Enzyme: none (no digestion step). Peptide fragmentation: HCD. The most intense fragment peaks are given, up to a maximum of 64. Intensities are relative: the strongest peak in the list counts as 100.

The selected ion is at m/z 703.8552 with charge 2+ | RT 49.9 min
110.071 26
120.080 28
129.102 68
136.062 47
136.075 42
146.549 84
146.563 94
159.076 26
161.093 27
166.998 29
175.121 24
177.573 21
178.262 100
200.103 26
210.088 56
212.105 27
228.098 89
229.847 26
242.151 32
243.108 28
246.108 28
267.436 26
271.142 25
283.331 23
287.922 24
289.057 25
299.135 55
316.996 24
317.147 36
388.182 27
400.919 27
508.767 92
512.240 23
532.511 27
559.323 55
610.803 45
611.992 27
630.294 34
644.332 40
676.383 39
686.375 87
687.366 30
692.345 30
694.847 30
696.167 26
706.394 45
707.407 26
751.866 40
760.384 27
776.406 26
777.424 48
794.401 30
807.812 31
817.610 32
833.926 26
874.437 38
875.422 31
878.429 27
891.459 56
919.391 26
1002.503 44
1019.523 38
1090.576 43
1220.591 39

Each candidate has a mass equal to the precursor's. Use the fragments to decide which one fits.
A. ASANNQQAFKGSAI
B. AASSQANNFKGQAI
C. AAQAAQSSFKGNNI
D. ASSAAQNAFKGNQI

Answer: D
Matched b and y ions stand at 1 for A, 5 for B, 1 for C and 11 for D.

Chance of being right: 0.99
Assignments:
228.098,b3-H2O
891.459,y8
559.323,y5
299.135,b4-H2O
777.424,y7
706.394,y6
1002.503,y9-NH3
1090.576,y10
1019.523,y9
874.437,y8-NH3
317.147,b4
630.294,b7
242.151,y2-H2O
694.847,precursor-H2O++
246.108,b3
120.080,immonium F
388.182,b5
159.076,b2
271.142,int AAQ